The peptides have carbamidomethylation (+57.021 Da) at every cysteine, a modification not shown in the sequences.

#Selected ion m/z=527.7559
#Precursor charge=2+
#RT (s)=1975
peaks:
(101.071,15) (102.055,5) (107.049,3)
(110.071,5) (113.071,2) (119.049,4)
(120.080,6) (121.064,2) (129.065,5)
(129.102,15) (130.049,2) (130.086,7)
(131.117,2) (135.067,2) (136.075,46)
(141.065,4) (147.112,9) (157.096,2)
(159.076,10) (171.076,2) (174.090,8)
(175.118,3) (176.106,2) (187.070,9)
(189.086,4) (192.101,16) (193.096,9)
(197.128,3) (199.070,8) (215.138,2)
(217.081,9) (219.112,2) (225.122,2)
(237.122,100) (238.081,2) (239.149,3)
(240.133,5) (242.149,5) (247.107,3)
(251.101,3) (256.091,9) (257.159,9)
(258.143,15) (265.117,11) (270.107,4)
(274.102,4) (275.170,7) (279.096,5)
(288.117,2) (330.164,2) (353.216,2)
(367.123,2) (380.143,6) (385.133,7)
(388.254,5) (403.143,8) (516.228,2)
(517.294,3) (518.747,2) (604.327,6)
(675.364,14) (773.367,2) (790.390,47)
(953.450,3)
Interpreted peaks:
mz,ion
147.112,y1
275.170,y2
388.254,y3
517.294,y4
604.327,y5
675.364,y6
790.390,y7
953.450,y8
265.117,b2
380.143,b3
129.102,y1-18
130.086,y1-17
257.159,y2-18
258.143,y2-17
773.367,y7-17
247.107,b2-18
237.122,a2
518.747,p-18^2+
141.065,int. AS-18
159.076,int. AS
187.070,int. DA
189.086,int. SE-28
199.070,int. SE-18
217.081,int. SE
242.149,int. IQ
251.101,int. YD-28
256.091,int. DAS-18
270.107,int. ASE-18
274.102,int. DAS
279.096,int. YD
288.117,int. ASE
330.164,int. SEI
403.143,int. DASE
101.071,imm(Q)
102.055,imm(E)
136.075,imm(Y)
Interpretation: TYDASEIQK
Confidence: very high
PTMs: none | Calculated monoisotopic mass: 1053.4979 Da | Bonds covered: 8 of 8 | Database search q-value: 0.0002 | Measured neutral mass: 1053.497 Da

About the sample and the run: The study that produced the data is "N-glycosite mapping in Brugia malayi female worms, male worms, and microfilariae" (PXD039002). The specimen is from Brugia malayi. Peptides were generated by digestion with trypsin. MS2 spectra: HCD, acquired on Q Exactive.